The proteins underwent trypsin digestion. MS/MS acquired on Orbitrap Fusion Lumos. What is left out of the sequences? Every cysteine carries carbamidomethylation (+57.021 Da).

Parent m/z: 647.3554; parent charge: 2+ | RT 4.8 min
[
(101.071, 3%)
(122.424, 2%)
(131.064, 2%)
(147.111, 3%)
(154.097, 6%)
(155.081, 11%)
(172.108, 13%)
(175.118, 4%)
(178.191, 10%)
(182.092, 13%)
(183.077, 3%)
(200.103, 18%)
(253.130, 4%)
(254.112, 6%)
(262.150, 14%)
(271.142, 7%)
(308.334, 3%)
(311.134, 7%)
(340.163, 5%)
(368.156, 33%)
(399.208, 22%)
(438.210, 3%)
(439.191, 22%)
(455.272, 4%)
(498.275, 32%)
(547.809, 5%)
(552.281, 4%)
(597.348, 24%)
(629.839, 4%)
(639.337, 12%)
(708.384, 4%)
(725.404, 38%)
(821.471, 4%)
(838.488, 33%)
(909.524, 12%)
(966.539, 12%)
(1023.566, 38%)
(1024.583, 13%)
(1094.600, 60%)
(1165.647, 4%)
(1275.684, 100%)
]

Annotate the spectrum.
175.118: y1
262.150: y2
399.208: y3
498.275: y4
597.348: y5
725.404: y6
838.488: y7
909.524: y8
455.272: y8²⁺
966.539: y9
1023.566: y10
1094.600: y11
547.809: y11²⁺
1165.647: y12
200.103: b2
271.142: b3
708.384: y6-NH3
821.471: y7-NH3
182.092: b2-H2O
183.077: b2-NH3
253.130: b3-H2O
254.112: b3-NH3
311.134: b4-NH3
368.156: b5-NH3
438.210: b6-H2O
439.191: b6-NH3
552.281: b7-NH3
101.071: a1
172.108: a2

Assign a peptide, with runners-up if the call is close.
QAAGGALQVVHSR - 99%

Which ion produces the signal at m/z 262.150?
Peak at m/z 262.150, assigned y2: the last 2 residues (SR), charge 1+.

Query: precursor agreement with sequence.
+1.0 ppm, based on a calculated m/z of 647.3547.